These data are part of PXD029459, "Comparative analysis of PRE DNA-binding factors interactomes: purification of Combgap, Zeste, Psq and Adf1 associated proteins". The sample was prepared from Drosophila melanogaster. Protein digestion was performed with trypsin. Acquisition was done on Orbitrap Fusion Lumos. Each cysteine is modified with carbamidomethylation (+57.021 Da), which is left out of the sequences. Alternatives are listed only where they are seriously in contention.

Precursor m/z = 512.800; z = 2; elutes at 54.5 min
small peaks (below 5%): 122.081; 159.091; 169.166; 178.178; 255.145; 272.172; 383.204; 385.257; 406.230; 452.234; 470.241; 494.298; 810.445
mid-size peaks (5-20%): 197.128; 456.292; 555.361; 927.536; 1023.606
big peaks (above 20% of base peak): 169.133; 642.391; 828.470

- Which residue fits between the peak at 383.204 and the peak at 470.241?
  A difference of 87.037 is observed; it matches serine (S), residue mass 87.032.

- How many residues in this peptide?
  9 residues in total.

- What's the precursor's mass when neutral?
  1023.585 Da, from (m/z − 1.00728) × 2.

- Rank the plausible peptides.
  PVWSVALPR, 0.99

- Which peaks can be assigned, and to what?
  159.09 [Imm-W]; 169.13 [a(2)]; 197.13 [b(2)]; 255.15 [y(2)-NH3]; 272.17 [y(2)]; 383.20 [b(3)]; 385.26 [y(3)]; 406.23 [y(7)-NH3²⁺]; 452.23 [b(4)-H2O]; 456.29 [y(4)]; 470.24 [b(4)]; 555.36 [y(5)]; 642.39 [y(6)]; 828.47 [y(7)]; 927.54 [y(8)]

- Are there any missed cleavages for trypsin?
  The peptide contains none.

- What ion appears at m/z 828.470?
  m/z 828.470, ion y(7), the last 7 residues (WSVALPR), charge 1+.

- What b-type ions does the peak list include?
  b2, b3 and b4.

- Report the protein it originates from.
  Heat shock protein 22 (Hsp22, P02515), residues 32 to 40.